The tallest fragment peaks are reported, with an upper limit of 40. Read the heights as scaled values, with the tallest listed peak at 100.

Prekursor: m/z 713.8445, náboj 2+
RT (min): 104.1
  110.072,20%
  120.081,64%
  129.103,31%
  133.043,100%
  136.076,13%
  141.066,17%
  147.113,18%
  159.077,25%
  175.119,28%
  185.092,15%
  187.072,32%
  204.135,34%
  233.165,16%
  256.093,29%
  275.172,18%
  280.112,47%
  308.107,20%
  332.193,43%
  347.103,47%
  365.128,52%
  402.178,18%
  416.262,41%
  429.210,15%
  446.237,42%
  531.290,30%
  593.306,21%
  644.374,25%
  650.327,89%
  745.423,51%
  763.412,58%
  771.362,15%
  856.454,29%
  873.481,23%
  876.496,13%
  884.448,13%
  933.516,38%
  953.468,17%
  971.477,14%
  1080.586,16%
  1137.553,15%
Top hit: GEC(cam)FGLLGFNGAGK
Confidence: very strong
Mods: carbamidomethylation on C3
Elemental formula: C63H95N17O19S
Calculated monoisotopic mass: 1425.6711 Da
Explained intensity: 66%
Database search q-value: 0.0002
Protein: Phospholipid-transporting ATPase ABCA3 (Abca3, Q8R420)
Protein positions: 1409-1422
Organism: Mus musculus
Precursor neutral mass: 1425.674 Da
Order not shown by the fragments: G1-E2
Identified fragments: 147.113: y1 | 204.135: y2 | 275.172: y3 | 332.193: y4 | 446.237: y5 | 593.306: y6 | 650.327: y7 | 763.412: y8 | 876.496: y9 | 933.516: y10 | 1080.586: y11 | 187.072: b2 | 347.103: b3 | 129.103: y1-H2O | 429.210: y5-NH3 | 159.077: a2 | 280.112: int. C(cam)F-CO | 308.107: int. C(cam)F | 365.128: int. C(cam)FG | 120.081: imm(F) | 133.043: imm(C(cam))
Probably mixed in: IFC(cam)VHGGLSPSIQTLDQIR (3+), giving 175.119: y1 | 416.262: y3 | 531.290: y4 | 644.374: y5 | 745.423: y6 | 771.362: b7 | 873.481: y7 | 884.448: b8 | 971.477: b9

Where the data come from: Sample species: Mus musculus. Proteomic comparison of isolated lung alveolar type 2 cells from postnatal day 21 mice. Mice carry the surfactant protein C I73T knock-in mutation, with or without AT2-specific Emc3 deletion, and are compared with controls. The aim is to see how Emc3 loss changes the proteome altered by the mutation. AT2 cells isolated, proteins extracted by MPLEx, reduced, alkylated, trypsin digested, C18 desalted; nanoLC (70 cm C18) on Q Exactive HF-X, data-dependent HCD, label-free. The digest was prepared with trypsin. Fragmented by HCD.